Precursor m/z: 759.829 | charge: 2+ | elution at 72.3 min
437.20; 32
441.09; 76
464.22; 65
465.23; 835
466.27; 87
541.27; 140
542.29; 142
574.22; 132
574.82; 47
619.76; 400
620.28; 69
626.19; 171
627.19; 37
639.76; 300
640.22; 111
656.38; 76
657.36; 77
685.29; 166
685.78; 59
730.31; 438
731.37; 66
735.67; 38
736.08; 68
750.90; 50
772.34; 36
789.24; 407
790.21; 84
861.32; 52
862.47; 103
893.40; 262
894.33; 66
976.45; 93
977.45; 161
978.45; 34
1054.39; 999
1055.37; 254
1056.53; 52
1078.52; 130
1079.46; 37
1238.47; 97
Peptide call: [TMTpro]-C[Carbamidomethyl]PPAYGQC[Carbamidomethyl]MM [0.99]
Elemental formula: C57[13C]7H100N14[15N]2O18S4
Share of listed intensity explained: 64%
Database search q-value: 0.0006
Order not fixed by the main ion series: P2-A4, G6-Q7
Peak identities: y3 (441.09) | y5 (626.19) | y6 (789.24) | y9 (1054.39) | b1 (465.23) | b4 (730.31) | b5 (893.40) | b7 (1078.52) | b8 (1238.47) | y6-17 (772.34) | a1 (437.20) | precursor-18(2+) (750.90) | b1 13C (466.27) | y5 13C (627.19) | b4 13C (731.37) | y6 13C (790.21) | b5 13C (894.33) | y9 13C (1055.37) | b7 13C (1079.46)

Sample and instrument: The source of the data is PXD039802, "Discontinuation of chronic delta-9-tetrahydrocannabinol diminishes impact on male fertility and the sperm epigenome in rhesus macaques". Species: Macaca mulatta. Sample conditions: run type: fraction series; material: seminal fluid; mixed conditions: pre-THC, moderate THC, heavy THC and post-discontinuation samples plus pooled reference. The digestion used trypsin. Analysis was carried out on Orbitrap Fusion. Low-resolution MS/MS; allow 0.5 m/z on fragment masses.